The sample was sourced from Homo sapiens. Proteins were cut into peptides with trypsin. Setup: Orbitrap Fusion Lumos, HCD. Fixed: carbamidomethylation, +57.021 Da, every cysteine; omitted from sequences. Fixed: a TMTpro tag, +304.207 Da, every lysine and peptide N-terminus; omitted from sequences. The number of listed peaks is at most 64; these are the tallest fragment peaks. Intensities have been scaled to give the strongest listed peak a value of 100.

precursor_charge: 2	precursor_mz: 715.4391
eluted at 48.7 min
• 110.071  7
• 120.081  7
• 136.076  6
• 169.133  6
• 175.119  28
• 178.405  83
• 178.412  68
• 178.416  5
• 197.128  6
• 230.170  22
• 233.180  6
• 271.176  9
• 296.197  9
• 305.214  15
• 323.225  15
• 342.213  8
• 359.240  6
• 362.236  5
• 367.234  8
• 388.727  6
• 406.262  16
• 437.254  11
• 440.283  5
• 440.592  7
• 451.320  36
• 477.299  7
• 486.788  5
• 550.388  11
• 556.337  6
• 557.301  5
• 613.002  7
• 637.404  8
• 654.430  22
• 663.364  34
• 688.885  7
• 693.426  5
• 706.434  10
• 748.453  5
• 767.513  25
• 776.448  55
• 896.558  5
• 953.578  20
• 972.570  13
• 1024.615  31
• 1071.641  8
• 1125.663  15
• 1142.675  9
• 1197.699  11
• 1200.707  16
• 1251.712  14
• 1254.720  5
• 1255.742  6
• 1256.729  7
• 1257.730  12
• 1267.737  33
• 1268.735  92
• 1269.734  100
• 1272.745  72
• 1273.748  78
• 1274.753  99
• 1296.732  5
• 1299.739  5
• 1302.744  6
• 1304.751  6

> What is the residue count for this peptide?
The peptide has 11 residues.

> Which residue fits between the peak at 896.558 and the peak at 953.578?
The two peaks differ by 57.020; this matches glycine (G), residue mass 57.021.

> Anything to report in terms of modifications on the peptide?
No, there is none to report.

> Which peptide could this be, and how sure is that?
TAGEIPVVAIR
Assignment confidence: 99%

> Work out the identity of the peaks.
776.448 is b5, 663.364 is b4, 1024.615 is y10, 175.119 is y1, 767.513 is y7, 654.430 is y6, 953.578 is y9, 406.262 is b1, 305.214 is whole tag, 972.570 is b7, 706.434 is parent-H2O++, 296.197 is internal PVV, 1142.675 is b9, 271.176 is y2-NH3, 367.234 is internal PVVA, 637.404 is y6-NH3, 342.213 is y3-NH3, 1071.641 is b8, 477.299 is b2, 359.240 is y3, 748.453 is a5, 896.558 is y8

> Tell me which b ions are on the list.
b1, b2, b4, b5, b7, b8 and b9.

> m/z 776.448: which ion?
m/z 776.448 is identified as b5, representing the first 5 residues (TAGEI), charge 1+.